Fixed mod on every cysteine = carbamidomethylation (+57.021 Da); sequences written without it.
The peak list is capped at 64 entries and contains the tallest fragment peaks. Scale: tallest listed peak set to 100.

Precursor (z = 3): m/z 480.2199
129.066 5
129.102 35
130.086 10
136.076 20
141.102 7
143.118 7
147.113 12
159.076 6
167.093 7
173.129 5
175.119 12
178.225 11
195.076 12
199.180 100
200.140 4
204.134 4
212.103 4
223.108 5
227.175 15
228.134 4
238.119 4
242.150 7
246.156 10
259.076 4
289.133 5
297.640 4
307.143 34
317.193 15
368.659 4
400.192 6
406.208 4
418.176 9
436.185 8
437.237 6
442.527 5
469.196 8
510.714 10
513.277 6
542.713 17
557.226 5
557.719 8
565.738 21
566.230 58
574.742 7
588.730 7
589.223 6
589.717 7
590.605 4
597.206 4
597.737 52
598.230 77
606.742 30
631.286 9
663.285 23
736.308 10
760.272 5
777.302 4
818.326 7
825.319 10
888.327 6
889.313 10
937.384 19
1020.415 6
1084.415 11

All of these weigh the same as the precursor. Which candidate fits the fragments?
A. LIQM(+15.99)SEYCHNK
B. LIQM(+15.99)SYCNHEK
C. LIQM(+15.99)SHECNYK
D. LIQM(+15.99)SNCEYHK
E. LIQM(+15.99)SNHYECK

E: LIQM(+15.99)SNHYECK. In terms of matched b and y ions, the counts are 8 for A, 8 for B, 8 for C, 10 for D and 12 for E.

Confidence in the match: very strong
Assigned peaks: 147.113 y1, 307.143 y2, 436.185 y3, 736.308 y5, 368.659 y5^2, 937.384 y7, 469.196 y7^2, 1084.415 y8, 542.713 y8^2, 606.742 y9^2, 663.285 y10^2, 442.527 y10^3, 227.175 b2, 129.102 y1-H2O, 130.086 y1-NH3, 289.133 y2-H2O, 418.176 y3-H2O, 1020.415 y8-CH4SO, 510.714 y8-CH4SO^2, 574.742 y9-CH4SO^2, 597.737 y9-H2O^2, 598.230 y9-NH3^2, 631.286 y10-CH4SO^2, 199.180 a2, 242.150 int(IQ), 136.076 Imm-Y